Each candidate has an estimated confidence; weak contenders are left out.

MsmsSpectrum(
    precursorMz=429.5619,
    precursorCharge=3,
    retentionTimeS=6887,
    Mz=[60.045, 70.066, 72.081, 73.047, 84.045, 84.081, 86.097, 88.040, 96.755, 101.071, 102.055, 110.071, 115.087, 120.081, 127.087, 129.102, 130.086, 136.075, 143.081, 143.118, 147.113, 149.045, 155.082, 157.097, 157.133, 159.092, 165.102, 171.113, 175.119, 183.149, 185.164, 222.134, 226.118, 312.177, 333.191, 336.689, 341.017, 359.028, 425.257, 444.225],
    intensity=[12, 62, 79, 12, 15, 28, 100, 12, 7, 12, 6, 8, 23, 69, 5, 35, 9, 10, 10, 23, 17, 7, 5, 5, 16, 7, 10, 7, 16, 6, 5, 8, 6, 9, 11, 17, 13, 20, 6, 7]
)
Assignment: DKQVSGPLEWK
Reliability: 0.90
Runners-up: none found
Intensity explained: 61% | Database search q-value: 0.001 | Neutral mass: 1285.664 Da | Residues whose order the peaks leave open: D1-G6, P7-E9
Ions assigned: {"y1": 147.113, "y2": 333.191, "y5(2+)": 336.689, "y1-H2O": 129.102, "y1-NH3": 130.086, "y3-H2O": 444.225, "b2-H2O": 226.118, "a1": 88.040, "GP-CO internal": 127.087, "GP internal": 155.082, "imm. S": 60.045, "imm. P": 70.066, "imm. V": 72.081, "imm. E-H2O": 84.045, "imm. K-NH3": 84.081, "imm. L/I": 86.097, "imm. Q": 101.071, "imm. E": 102.055, "imm. W": 159.092}

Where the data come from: In terms of species, the sample is from Trichoplax sp. H2. Recorded for this sample: material: whole animals. For digestion, trypsin was used. Fragment spectra were generated by HCD and measured on Q Exactive.